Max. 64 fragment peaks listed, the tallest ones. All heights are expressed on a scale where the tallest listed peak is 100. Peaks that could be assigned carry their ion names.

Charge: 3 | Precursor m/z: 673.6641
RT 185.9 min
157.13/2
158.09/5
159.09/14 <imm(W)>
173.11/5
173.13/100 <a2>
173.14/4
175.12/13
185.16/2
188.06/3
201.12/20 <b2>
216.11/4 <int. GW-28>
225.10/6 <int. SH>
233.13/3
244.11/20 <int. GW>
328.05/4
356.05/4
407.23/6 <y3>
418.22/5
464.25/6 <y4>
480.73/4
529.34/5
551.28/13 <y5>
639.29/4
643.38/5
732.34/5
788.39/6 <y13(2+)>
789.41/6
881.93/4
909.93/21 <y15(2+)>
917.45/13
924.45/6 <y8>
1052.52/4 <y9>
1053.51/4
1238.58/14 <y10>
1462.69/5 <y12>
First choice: TVGWISHWQEMLSGPYK
Confidence in the match: 99%
Runners-up: none
Modified residues: none
Chemical formula: C94H135N23O25S
Calculated monoisotopic mass: 2017.9720 Da
Precursor error: -0.8 ppm
Matched intensity: 71%
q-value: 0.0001
Protein's organism: Pseudomonas aeruginosa
Residues whose order the peaks leave open: T1-V2, G3-W4, S6-H7, E10-L12, P15-K17

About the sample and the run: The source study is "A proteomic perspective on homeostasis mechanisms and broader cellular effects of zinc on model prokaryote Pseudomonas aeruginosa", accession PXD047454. The sample was prepared from Pseudomonas aeruginosa PAO1. Experimental condition: material: cells; medium: M9 minimal medium; time: 16 h (mid-log phase). The proteins underwent trypsin digestion. Measured on Q Exactive.